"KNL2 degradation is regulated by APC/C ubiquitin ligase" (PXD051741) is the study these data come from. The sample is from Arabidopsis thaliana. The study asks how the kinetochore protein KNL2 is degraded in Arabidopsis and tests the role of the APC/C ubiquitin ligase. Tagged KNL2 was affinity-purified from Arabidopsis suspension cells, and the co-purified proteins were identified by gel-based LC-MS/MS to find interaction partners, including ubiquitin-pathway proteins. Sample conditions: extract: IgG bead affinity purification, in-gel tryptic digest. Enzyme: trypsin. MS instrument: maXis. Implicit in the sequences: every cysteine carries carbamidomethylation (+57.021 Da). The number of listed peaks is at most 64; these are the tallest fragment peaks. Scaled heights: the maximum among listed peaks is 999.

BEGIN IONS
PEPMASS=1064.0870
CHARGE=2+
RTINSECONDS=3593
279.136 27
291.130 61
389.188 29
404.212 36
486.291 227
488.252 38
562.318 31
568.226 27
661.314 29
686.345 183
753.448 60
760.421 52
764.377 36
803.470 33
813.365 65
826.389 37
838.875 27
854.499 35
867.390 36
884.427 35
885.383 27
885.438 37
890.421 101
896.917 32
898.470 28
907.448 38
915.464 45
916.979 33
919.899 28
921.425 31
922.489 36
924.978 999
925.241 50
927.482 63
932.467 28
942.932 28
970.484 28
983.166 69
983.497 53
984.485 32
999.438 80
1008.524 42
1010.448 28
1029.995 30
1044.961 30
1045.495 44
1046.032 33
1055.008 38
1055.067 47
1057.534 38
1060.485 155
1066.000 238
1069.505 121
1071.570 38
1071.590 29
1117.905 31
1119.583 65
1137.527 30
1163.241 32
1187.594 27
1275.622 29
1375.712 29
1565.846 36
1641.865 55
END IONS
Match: LATLYLQDNQLTGPIPEIK
How sure: 90%
Other possibilities: -
PTMs: none
Molecular formula: C97H159N23O30
Theoretical neutral mass: 2126.1623 Da
Mass error: -1.4 ppm
Cleavages seen: 5 of 18
Measured neutral mass: 2126.159 Da
Order not shown by the fragments: L1-Y5, L6-Q7, D8-L11, G13-I15, P16-K19
Peak assignments: 486.29 [y4], 753.45 [y7], 854.50 [y8], 1565.85 [y14], 562.32 [b5], 803.47 [b7], 1641.87 [b15], 1055.07 [prec-H2O 2+]